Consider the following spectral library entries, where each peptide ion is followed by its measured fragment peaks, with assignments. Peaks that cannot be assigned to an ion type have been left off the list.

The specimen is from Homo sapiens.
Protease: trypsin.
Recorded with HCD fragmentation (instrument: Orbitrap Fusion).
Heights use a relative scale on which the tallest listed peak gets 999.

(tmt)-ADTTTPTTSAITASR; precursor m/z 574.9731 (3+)
mz:158.093 ab:132 y(1)-NH3
mz:171.113 ab:369 internal TP-CO
mz:175.118 ab:561 y(1)
mz:181.097 ab:194 internal TP-H2O
mz:199.107 ab:155 internal TP
mz:230.170 ab:999 whole tag
mz:333.185 ab:139 y(3)
mz:416.232 ab:442 b(2)
mz:434.235 ab:398 y(4)
mz:517.283 ab:555 b(3)
mz:547.318 ab:503 y(5)
mz:600.315 ab:488 b(4)-H2O
mz:691.381 ab:291 a(5)
mz:701.362 ab:322 b(5)-H2O
mz:705.386 ab:569 y(7)
mz:719.376 ab:773 b(5)
mz:806.437 ab:481 y(8)
mz:907.481 ab:310 y(9)
mz:917.469 ab:165 b(7)
mz:1004.533 ab:244 y(10)
Certainty: very high, 99%